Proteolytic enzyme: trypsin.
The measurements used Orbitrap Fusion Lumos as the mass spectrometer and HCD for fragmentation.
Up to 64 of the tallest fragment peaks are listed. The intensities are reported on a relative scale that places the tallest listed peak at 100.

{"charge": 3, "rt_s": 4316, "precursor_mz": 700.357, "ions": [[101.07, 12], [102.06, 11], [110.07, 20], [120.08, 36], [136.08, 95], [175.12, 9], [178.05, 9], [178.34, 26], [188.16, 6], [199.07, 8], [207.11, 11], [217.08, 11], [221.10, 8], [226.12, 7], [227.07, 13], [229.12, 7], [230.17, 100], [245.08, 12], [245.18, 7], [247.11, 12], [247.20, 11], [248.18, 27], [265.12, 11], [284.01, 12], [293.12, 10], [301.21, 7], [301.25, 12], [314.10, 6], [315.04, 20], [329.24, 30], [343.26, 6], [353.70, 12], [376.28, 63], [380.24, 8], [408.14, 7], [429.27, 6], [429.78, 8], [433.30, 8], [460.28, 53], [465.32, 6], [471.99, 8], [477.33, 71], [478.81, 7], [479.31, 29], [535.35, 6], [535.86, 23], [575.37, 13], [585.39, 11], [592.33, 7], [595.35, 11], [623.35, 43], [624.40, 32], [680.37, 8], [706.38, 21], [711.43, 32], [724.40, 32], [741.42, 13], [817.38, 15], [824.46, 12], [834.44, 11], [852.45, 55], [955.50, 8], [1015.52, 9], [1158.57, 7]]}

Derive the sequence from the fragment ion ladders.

Precursor (3+) at m/z 700.357: neutral mass 2098.049 Da.

Beginning at water plus a proton (19.018), read the y ions from the C-terminus:
y1 376.28: +357.26 = K(+229.16)
y2 477.33: +101.05 = T
y3 624.40: +147.07 = F
y4 711.43: +87.03 = S
y6 955.50: +244.07 = a gap consistent with D + E, or M(+15.99) + P
Remaining mass between the last y ion and MH+: 1143.56 = a stretch that the mass alone does not identify

b series, read from the N-terminus, starting from a proton (1.007):
b1 329.24: +328.23 = V with the terminal +229.16
b2 460.28: +131.04 = M
b3 623.35: +163.07 = Y
b4 724.40: +101.05 = T
b5 852.45: +128.05 = Q
b6 1015.52: +163.07 = Y

Joining the ladders at b 1015.52 and y 955.50: 129.04 = E

Result: (+229.16)-VMYTQYE(244.07 Da)SFTK(+229.16), incomplete where a mass is shown.

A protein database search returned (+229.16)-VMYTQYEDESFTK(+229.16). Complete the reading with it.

DE weighs 244.070, for the gap of 244.07.
Calculated mass 2098.033 Da; observed 2098.049 Da.

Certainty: 0.90
Annotated peaks: tag ion (230.17), immonium Y (136.08), y2 (477.33), y1 (376.28), b5 (852.45), b2 (460.28), b3 (623.35), immonium F (120.08), b4 (724.40), y3 (624.40), y4 (711.43), b1 (329.24), b4-H2O (706.38), int ED-H2O (227.07), immonium Q (101.07), a1 (301.25), int ED (245.08), int YT-H2O (247.11), a5 (824.46), int YT (265.12), int ES (217.08), immonium E (102.06), b5-H2O (834.44), a3 (595.35), int YE (293.12), b6 (1015.52), y6 (955.50), int ES-H2O (199.07), int YED (408.14)